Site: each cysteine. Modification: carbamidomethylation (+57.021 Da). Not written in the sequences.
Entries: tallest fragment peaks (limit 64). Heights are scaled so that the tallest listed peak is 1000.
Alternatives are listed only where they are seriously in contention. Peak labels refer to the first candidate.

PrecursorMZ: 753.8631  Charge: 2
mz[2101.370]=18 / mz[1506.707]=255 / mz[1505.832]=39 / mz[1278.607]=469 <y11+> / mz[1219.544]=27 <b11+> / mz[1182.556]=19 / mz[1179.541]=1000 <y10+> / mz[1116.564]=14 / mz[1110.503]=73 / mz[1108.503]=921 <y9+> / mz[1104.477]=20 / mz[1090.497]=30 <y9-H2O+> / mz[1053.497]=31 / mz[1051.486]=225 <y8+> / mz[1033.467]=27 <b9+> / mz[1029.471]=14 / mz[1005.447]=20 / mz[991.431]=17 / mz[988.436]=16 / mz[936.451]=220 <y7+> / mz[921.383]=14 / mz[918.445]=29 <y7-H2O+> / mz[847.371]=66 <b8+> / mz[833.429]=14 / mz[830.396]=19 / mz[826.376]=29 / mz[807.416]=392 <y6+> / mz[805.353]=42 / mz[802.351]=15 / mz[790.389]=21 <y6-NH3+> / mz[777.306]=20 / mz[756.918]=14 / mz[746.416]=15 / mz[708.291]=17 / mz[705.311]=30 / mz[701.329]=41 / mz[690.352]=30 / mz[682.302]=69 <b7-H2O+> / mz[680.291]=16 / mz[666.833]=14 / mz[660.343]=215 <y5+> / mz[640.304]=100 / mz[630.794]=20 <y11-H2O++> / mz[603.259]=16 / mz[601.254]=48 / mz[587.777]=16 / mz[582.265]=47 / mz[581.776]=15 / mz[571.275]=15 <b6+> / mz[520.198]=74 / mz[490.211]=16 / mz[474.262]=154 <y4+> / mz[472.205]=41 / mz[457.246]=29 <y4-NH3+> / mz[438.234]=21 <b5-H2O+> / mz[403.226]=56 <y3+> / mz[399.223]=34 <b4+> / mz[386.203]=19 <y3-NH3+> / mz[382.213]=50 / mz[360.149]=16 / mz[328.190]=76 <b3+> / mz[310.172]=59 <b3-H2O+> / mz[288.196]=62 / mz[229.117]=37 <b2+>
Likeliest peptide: EVVAGDEFWADLR (prob. 99%)
Modified residues: none
Chemical formula: C68H99N17O22
Explained intensity: 76%
Cleavages seen: 10 of 12
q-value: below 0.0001
Precursor neutral mass: 1505.712 Da
Residues whose order the peaks leave open: E1-V2, L12-R13

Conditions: The sample derives from Periconia digitata. Experimental condition: strain: Y3 (CNCM I-4278); material: mycelium. Protein cleavage by trypsin. Data were collected on timsTOF Pro.